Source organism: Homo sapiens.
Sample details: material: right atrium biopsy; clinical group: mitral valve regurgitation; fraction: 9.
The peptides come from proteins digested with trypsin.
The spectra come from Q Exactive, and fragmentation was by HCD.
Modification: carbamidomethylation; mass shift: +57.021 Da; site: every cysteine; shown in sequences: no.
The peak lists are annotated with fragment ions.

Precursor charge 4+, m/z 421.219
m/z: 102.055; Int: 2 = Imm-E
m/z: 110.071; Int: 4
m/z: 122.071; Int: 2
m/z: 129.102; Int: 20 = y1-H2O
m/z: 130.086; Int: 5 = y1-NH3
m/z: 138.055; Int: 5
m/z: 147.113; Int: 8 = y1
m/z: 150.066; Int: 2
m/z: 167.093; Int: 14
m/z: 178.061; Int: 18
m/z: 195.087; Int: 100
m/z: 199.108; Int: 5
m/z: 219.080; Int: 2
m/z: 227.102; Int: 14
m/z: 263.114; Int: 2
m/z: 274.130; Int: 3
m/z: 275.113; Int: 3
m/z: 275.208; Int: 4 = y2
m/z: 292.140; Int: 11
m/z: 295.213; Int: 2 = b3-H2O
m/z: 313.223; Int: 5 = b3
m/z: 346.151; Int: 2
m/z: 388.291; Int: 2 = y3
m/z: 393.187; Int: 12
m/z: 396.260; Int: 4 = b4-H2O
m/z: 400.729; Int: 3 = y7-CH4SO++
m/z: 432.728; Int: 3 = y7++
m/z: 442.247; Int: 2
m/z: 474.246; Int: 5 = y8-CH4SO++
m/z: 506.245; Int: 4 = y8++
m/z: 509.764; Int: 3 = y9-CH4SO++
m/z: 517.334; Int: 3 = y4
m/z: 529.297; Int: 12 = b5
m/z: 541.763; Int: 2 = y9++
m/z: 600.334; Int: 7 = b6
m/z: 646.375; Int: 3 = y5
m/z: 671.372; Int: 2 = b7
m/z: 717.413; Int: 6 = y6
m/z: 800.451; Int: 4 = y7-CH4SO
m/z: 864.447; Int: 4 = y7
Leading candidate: KAITDAAM[Oxidation]M[Oxidation]AEELKK
How sure: firm
Share of listed intensity explained: 35% | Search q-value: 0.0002 | Residues whose order the peaks leave open: K1-I3, T4-D5